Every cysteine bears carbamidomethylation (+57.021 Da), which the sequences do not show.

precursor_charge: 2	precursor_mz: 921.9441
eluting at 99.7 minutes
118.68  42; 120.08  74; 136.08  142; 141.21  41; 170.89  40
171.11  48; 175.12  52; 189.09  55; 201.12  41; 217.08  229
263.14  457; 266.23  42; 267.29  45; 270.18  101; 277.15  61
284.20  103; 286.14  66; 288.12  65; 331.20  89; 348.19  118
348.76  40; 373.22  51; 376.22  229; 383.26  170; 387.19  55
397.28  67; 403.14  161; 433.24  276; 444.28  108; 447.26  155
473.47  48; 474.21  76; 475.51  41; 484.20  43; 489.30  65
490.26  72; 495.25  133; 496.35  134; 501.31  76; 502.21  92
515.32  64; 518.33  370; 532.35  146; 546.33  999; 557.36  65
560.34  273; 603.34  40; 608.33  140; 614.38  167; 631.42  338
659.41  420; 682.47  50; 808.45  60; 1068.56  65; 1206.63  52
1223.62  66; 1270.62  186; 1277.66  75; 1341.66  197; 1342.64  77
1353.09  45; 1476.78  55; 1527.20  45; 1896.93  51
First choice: SEADVASDLM[Oxidation]SILFNSK (almost certain)
Elemental formula: C78H127N19O30S; Calculated monoisotopic mass: 1841.8717 Da; Error: +1.1 ppm; Cleavages seen: 10 of 16; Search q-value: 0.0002; Protein: Histidine--tRNA ligase, cytoplasmic (AXG93_3415s1320, A0A176WGV7); Protein positions: 252-268; Taxon: Marchantia polymorpha; Measured neutral mass: 1841.874 Da
What each peak is: 120.08 imm(F) | 189.09 a2 | 217.08 b2 | 286.14 internal ADV | 288.12 b3 | 348.19 y3 | 387.19 internal ASDL | 403.14 b4 | 474.21 a5 | 484.20 b5-H2O | 495.25 y4 | 502.21 b5 | 608.33 y5 | 808.45 y7 | 1068.56 y9 | 1206.63 y11-CH4SO | 1270.62 y11 | 1277.66 y12-CH4SO | 1341.66 y12

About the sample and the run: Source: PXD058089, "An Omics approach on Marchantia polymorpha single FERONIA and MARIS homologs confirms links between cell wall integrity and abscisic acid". Species sampled: Marchantia polymorpha. Sample details: run type: fraction series; material: thallus with rhizoids; pooled conditions: Tak-1, Tak-2, Mpfer-1, Mpmri-1; extract: strong cation exchange fractionation; fraction: SCX fraction 7. The proteins were cleaved with trypsin. Measured on Q Exactive Plus (HCD).